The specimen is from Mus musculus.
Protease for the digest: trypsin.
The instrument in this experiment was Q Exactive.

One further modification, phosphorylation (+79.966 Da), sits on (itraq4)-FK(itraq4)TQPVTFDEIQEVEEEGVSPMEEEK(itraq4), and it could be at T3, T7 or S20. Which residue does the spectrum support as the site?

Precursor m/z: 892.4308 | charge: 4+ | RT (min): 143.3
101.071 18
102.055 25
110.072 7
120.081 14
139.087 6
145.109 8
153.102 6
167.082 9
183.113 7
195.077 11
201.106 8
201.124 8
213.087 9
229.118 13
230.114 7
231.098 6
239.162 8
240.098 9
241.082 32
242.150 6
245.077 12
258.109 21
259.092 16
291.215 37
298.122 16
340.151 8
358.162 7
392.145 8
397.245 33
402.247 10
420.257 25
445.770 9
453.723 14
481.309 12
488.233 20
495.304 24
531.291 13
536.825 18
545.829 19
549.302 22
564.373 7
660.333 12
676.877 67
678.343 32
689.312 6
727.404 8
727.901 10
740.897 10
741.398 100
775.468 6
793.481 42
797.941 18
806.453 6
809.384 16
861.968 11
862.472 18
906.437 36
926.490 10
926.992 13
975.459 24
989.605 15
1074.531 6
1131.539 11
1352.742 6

S20 carries the modification: (itraq4)-FK(itraq4)TQPVTFDEIQEVEEEGVS(ph)PMEEEK(itraq4). b7^2+ at 545.829, b9^2+ at 676.877 and b10^2+ at 741.398: consistent with S20, not with T7. The modification must be on S20, not on T3, to fit b9^2+ at 676.877, b10^2+ at 741.398 and b4 at 793.481.

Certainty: 99%
Peak annotations: 101.07 -> Imm-Q | 102.06 -> Imm-E | 120.08 -> Imm-F | 145.11 -> whole tag | 183.11 -> internal-VT-18 | 201.12 -> internal-VT | 229.12 -> internal-EV | 230.11 -> internal-TQ | 231.10 -> internal-EE-28 | 240.10 -> internal-QE-18 | 241.08 -> internal-EE-18 | 242.15 -> internal-IQ | 245.08 -> internal-DE | 258.11 -> internal-QE | 259.09 -> internal-EE | 291.22 -> y1 | 340.15 -> internal-DEI-18 | 358.16 -> internal-DEI | 392.15 -> internal-FDE | 397.25 -> b4^2+ | 402.25 -> y2-18 | 420.26 -> y2 | 445.77 -> b5^2+ | 453.72 -> y6^2+ | 488.23 -> y7-98^2+ | 495.30 -> b6^2+ | 531.29 -> y3-18 | 536.83 -> b7-18^2+ | 545.83 -> b7^2+ | 549.30 -> y3 | 564.37 -> b2 | 660.33 -> y4-18 | 676.88 -> b9^2+ | 678.34 -> y4 | 689.31 -> internal-PVTFDE | 741.40 -> b10^2+ | 775.47 -> b4-18 | 793.48 -> b4 | 797.94 -> b11^2+ | 809.38 -> y5 | 861.97 -> b12^2+ | 862.47 -> b12^2+ isotope | 906.44 -> y6 | 926.49 -> b13^2+ | 926.99 -> b13^2+ isotope | 975.46 -> y7-98 | 989.61 -> b6 | 1074.53 -> y8-98 | 1131.54 -> y9-98 | 1352.74 -> b9